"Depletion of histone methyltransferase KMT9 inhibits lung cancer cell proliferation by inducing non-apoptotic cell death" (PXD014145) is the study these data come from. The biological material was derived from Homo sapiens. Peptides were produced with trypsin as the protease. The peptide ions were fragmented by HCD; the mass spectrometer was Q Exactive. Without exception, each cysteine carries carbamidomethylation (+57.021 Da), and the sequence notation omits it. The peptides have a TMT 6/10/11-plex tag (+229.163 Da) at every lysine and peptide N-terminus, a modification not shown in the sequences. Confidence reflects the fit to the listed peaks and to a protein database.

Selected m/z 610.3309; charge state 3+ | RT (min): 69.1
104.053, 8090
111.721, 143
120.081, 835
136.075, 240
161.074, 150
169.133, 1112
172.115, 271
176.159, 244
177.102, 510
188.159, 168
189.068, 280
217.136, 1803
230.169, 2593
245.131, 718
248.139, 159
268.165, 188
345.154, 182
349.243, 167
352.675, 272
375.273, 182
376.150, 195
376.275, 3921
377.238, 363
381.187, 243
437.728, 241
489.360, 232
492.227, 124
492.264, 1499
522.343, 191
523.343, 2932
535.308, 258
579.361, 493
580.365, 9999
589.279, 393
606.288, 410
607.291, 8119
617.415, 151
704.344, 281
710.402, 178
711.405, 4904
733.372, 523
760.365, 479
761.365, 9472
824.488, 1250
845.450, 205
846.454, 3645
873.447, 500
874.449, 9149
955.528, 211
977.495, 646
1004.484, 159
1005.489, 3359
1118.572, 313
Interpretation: FDDPGLMLMGFK
Confidence: secure
Calculated mass: 1827.9669 Da; Precursor error: +2.2 ppm; Explained intensity: 91%; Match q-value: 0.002; Protein's organism: Homo sapiens; Precursor neutral mass: 1827.971 Da; Residues the ladder does not order: none
Ions assigned: y1 = 376.275 | y2 = 523.343 | y3 = 580.365 | y4 = 711.405 | y5 = 824.488 | y6 = 955.528 | b1 = 377.238 | b2 = 492.264 | b3 = 607.291 | b4 = 704.344 | b5 = 761.365 | b6 = 874.449 | b7 = 1005.489 | b8 = 1118.572 | b3-H2O = 589.279 | a1 = 349.243 | a5 = 733.372 | a6 = 846.454 | a7 = 977.495 | internal MG-CO = 161.074 | internal MG = 189.068 | internal LM-CO = 217.136 | internal LM = 245.131 | internal PGL = 268.165 | immonium M = 104.053 | immonium F = 120.081 | intact tag = 230.169